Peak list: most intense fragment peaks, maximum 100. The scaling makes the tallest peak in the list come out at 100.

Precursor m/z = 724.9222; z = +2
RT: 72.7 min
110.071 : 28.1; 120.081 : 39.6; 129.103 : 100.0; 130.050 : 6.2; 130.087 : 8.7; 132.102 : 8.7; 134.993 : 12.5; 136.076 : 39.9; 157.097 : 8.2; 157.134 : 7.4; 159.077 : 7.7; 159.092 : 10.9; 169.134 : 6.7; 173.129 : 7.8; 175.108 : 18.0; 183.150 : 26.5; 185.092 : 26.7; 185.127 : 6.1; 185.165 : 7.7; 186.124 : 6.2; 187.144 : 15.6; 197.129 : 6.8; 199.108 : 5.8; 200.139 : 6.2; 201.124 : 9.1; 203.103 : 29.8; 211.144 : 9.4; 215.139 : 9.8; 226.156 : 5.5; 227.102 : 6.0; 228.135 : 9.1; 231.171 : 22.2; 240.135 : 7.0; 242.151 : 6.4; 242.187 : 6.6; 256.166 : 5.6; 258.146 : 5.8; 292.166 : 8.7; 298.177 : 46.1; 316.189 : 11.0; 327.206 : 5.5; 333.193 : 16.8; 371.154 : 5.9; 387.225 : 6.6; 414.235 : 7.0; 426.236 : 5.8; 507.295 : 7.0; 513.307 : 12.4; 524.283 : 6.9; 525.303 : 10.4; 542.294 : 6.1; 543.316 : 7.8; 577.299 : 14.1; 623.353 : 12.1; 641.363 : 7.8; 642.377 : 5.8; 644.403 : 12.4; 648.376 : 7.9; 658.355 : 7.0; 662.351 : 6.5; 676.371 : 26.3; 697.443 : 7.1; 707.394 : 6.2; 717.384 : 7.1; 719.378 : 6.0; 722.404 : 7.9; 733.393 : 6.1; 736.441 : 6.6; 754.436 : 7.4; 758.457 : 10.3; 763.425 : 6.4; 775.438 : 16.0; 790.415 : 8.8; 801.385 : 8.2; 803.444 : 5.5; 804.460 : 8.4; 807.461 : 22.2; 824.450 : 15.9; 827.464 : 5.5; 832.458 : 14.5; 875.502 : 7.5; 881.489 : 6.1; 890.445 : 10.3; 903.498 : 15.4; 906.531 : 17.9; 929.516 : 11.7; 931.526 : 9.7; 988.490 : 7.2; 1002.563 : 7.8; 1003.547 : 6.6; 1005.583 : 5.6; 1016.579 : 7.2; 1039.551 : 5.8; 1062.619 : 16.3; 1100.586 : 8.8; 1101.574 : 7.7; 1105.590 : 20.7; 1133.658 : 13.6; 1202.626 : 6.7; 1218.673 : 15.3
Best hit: TTIAGVVYKDGIVL
ID confidence: 0.99
Modified residues: none
Chemical formula: C67H113N15O20
Calculated monoisotopic mass: 1447.8286 Da
Share of listed intensity explained: 33%
Species: Homo sapiens
Fragment annotation:
132.102,y1
136.076,immonium Y
175.108,a2
185.092,b2-H2O
203.103,b2
228.135,int AGV
231.171,y2
242.151,int IAG
256.166,int GVV
298.177,b3-H2O
316.189,b3
327.206,int AGVV
387.225,b4
414.235,int KDGI
426.236,b5-H2O
525.303,b6-H2O
543.316,b6
642.377,b7
644.403,y6
807.461,y7
906.531,y8
1062.619,y10
1105.590,b11
1133.658,y11
1218.673,b12

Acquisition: The study's record names Escherichia coli and Homo sapiens. The sample: strain: A549; material: cells. The experiment did not involve protease digestion of the sample. The instrument in this experiment was Orbitrap Exploris 480; ions were fragmented by HCD.